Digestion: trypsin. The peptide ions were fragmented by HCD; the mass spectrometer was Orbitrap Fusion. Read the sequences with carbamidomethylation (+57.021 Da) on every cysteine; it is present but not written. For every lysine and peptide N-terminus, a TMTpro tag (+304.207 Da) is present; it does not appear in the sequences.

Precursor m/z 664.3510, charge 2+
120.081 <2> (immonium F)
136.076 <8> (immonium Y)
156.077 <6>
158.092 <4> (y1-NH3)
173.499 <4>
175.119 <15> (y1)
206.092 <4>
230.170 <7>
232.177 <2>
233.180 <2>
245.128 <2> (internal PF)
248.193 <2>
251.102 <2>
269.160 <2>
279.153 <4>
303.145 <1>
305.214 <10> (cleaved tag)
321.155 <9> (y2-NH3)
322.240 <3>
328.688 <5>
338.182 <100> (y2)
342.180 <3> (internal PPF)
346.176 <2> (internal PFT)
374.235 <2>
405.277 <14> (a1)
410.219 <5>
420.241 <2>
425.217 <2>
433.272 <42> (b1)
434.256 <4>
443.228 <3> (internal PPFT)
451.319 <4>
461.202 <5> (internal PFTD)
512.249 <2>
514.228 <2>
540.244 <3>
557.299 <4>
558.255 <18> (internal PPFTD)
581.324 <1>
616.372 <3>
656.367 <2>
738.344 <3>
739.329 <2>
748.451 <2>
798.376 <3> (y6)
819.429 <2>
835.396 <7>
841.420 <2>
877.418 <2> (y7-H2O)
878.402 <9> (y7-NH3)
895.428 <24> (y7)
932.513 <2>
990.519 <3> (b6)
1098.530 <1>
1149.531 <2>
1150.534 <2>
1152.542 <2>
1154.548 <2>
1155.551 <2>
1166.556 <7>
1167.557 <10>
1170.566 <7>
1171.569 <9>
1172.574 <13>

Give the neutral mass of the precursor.
Mass (neutral) 1326.687 Da, computed as (m/z − 1.00728) × 2.

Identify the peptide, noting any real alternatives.
QPPFTDYR
P(correct): 95%

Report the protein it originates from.
Membrane-associated guanylate kinase, WW and PDZ domain-containing protein 2 (Magi2, O88382), residues 1087 to 1094.